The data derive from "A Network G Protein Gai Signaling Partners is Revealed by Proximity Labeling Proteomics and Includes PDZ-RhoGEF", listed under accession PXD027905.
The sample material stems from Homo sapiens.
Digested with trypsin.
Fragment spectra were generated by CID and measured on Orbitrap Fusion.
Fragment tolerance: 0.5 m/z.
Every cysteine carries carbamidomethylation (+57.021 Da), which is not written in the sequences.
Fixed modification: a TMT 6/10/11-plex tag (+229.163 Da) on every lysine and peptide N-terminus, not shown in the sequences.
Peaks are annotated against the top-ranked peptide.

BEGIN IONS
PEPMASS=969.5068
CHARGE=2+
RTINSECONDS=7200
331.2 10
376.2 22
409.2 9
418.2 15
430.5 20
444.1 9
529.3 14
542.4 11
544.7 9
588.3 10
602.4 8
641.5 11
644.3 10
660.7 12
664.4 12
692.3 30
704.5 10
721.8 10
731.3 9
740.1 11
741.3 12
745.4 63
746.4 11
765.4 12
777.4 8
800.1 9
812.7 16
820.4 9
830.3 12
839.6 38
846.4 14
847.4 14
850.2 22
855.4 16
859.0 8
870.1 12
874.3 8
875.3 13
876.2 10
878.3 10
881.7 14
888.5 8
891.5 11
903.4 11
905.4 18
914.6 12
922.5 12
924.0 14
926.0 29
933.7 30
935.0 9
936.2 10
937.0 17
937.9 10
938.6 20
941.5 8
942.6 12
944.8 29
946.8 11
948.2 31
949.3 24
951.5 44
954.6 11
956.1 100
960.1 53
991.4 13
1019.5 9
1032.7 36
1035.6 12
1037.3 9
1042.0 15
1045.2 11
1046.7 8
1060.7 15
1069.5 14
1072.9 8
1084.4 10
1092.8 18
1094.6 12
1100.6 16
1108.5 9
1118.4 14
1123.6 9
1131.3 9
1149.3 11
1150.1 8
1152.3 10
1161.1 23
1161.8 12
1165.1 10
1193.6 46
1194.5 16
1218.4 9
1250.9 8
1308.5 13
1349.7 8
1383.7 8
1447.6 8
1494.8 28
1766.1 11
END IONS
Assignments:
y1 +K 376.2
y3 +CQ 664.4
y4 +I 777.4
y6 +EE 1035.6
y8 +GT 1193.6
y9 +D 1308.5
y10 +W 1494.8
b1 +T 331.2
b4 +IWD 745.4
b7 +GTE 1032.7
y5-H2O 888.5
a3 602.4
precursor-H2O^2 960.1
b4 M+1 746.4
y8 M+1 1194.5
Best hit: TIWDGTEEICQK
Probability correct: 99%
Modified residues: only the fixed ones | Precursor error: +1.1 ppm | Backbone bonds with an ion: 9 of 11 | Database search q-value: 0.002 | Protein: Zinc finger MYM-type protein 1 (ZMYM1, Q5SVZ6) | Stretches of unproven order: G5-T6, C10-Q11